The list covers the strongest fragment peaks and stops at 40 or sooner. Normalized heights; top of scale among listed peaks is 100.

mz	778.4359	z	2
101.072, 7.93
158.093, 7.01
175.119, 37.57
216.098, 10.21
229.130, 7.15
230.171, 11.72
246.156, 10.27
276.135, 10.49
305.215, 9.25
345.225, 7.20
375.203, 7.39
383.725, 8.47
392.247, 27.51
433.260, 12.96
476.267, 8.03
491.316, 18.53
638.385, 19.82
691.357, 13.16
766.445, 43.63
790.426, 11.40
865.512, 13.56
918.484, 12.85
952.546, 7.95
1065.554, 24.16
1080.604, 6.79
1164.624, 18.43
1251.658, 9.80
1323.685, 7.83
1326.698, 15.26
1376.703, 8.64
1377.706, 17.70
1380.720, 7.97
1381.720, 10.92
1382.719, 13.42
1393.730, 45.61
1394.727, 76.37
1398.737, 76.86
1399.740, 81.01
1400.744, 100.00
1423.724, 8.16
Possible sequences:
#1 (tmtpro)-SVFQVSQMVAR (confidence 0.99)
PTMs: a TMTpro tag on the N-terminus | Chemical formula: C62[13C]7H115N17[15N]2O19S | Theoretical neutral mass: 1554.8513 Da | Precursor mass error: +3.8 ppm | Share of listed intensity explained: 37% | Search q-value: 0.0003 | From protein: Carbonyl reductase [NADPH] 2 (Cbr2, P08074) | Location: 110-120
Ions assigned:
101.072, 7.93 <imm Q>
158.093, 7.01 <y1-NH3>
175.119, 37.57 <y1>
216.098, 10.21 <none>
229.130, 7.15 <y2-NH3>
230.171, 11.72 <none>
246.156, 10.27 <y2>
276.135, 10.49 <none>
305.215, 9.25 <cleaved tag>
345.225, 7.20 <y3>
375.203, 7.39 <int VFQ>
383.725, 8.47 <none>
392.247, 27.51 <b1>
433.260, 12.96 <none>
476.267, 8.03 <y4>
491.316, 18.53 <b2>
638.385, 19.82 <b3>
691.357, 13.16 <y6>
766.445, 43.63 <b4>
790.426, 11.40 <y7>
865.512, 13.56 <b5>
918.484, 12.85 <y8>
952.546, 7.95 <b6>
1065.554, 24.16 <y9>
1080.604, 6.79 <b7>
1164.624, 18.43 <y10>
1251.658, 9.80 <none>
1323.685, 7.83 <none>
1326.698, 15.26 <none>
1376.703, 8.64 <none>
1377.706, 17.70 <none>
1380.720, 7.97 <none>
1381.720, 10.92 <none>
1382.719, 13.42 <none>
1393.730, 45.61 <none>
1394.727, 76.37 <none>
1398.737, 76.86 <none>
1399.740, 81.01 <none>
1400.744, 100.00 <none>
1423.724, 8.16 <none>

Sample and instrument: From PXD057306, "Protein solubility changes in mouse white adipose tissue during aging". The sample was prepared from Mus musculus. Experimental condition: run type: fraction series; material: white adipose tissue; fraction: basic pH reverse phase fraction 40. The proteins were cleaved with trypsin. Acquisition: HCD on Q Exactive HF.